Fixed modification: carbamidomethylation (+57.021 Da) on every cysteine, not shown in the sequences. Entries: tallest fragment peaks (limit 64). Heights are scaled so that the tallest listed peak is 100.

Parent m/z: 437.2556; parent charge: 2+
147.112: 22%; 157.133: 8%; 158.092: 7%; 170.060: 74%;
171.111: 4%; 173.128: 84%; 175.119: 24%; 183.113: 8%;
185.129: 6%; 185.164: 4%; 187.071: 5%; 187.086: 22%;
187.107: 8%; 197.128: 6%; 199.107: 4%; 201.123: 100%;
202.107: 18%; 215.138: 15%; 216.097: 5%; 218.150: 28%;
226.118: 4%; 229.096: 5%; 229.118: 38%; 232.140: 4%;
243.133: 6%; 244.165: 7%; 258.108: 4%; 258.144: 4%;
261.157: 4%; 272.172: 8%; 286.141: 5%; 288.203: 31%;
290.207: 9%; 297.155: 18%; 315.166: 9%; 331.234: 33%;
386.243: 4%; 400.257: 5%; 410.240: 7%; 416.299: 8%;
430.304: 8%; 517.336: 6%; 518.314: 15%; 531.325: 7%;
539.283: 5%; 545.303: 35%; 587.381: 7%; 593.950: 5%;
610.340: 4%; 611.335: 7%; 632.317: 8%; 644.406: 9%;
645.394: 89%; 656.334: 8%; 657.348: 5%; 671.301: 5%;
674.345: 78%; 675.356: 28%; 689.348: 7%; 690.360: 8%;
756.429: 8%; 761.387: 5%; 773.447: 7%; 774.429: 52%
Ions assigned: 147.112 (y1 +K), 218.150 (y2 +A), 331.234 (y3 +L), 430.304 (y4 +V), 517.336 (y5 +S), 645.394 (y7 +GA), 774.429 (y8 +E), 229.118 (b2 +VE), 286.141 (b3 +G), 756.429 (y8-H2O), 201.123 (a2), 258.144 (a3), 216.097 (internal-GAS), 258.108 (internal-EGA), 315.166 (internal-GASV)
Ranked matches:
- VEGASVLAK	0.99
Modified residues: none
Molecular formula: C38H68N10O13
Monoisotopic mass: 872.4967 Da
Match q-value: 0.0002
From protein: FliG protein (fliG, Q6MIY0)
Organism: Bdellovibrio bacteriovorus
Precursor neutral mass: 872.497 Da
Residues the ladder does not order: none

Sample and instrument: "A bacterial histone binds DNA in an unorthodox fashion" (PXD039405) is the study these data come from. The study tests whether the histone-fold protein Bd0055 is an abundant chromatin component in the predatory bacterium Bdellovibrio bacteriovorus. Label-free proteomics was done on whole cell extracts of attack-phase cells and on sucrose-gradient fractions (soluble top fraction versus nucleoid fraction) to measure protein abundance and nucleoid enrichment. This deposit holds whole cell extract runs and top-fraction runs, each in duplicate. The sample: organism: Bdellovibrio bacteriovorus; material: cells; extract: whole cell extract; method: Q Exactive, HCD, 120 min gradient. Protease for the digest: trypsin. Fragmentation technique: HCD.